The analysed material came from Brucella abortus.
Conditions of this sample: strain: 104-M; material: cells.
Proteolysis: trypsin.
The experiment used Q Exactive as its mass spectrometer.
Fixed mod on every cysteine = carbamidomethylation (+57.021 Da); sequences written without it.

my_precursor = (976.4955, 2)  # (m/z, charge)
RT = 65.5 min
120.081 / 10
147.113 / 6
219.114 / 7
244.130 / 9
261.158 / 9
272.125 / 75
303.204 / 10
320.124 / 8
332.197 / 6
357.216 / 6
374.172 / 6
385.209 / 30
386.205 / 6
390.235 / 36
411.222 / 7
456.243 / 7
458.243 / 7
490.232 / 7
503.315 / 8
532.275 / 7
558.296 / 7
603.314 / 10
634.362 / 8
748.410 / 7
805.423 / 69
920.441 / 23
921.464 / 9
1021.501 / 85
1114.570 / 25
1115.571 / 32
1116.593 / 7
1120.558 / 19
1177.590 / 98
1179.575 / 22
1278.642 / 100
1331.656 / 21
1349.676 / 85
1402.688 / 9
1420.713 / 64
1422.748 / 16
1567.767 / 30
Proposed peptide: GDVLFAATGVTDGNMLSGVK (very strong, 99%)
Molecular formula: C84H138N22O29S | Monoisotopic mass: 1950.9721 Da | Precursor mass error: +2.2 ppm | Matched intensity: 84% | Bonds covered: 16 of 19 | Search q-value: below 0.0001 | Species: Brucella abortus | Residues the ladder does not order: G1-V3, G18-V19
Peaks accounted for:
mz,ion
120.08,Imm-F
147.11,y1
219.11,FA internal
244.13,a3
261.16,LF internal
272.13,b3
303.20,y3
332.20,LFA internal
357.22,a4
385.21,b4
390.24,y4
503.32,y5
532.28,b5
603.31,b6
634.36,y6
748.41,y7
805.42,y8
920.44,y9
1021.50,y10
1120.56,y11
1177.59,y12
1278.64,y13
1331.66,y14-H2O
1349.68,y14
1402.69,y15-H2O
1420.71,y15
1567.77,y16